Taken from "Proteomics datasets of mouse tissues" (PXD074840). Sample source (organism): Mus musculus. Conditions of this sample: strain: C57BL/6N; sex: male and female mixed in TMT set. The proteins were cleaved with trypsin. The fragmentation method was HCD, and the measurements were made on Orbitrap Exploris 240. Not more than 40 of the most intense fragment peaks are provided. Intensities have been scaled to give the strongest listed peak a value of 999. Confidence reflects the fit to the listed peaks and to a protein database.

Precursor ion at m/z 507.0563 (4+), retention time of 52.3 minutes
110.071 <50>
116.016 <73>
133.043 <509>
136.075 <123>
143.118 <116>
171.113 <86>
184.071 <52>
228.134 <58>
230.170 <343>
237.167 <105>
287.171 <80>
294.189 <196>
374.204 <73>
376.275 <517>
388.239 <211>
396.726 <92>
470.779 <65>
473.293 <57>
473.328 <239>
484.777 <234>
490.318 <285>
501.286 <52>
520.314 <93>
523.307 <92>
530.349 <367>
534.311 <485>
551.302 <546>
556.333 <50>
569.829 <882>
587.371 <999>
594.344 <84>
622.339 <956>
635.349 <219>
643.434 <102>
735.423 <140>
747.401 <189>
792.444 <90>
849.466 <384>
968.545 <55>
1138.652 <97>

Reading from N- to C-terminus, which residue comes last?
Lysine (K)

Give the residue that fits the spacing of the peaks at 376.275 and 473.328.
For a gap of 97.053, the match is proline (P), with residue mass 97.053.

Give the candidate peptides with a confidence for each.
[TMT6plex]-ARPTGGAGAVAMLIGPK[TMT6plex]
Estimated probability: 0.99

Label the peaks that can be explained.
y1 at 376.275 | y2 at 473.328 | y2++ at 237.167 | y3 at 530.349 | y4 at 643.434 | b9 at 968.545 | b9++ at 484.777 | b10++ at 534.311 | b11 at 1138.652 | b11++ at 569.829 | b12++ at 635.349 | internal GAV at 228.134 | whole tag at 230.170

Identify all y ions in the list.
y1, y2, y3 and y4.

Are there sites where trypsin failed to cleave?
No.

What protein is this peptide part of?
Hydroxymethylglutaryl-CoA synthase, mitochondrial (Hmgcs2, P54869), residues 205 to 221.

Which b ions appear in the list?
b9, b10, b11 and b12.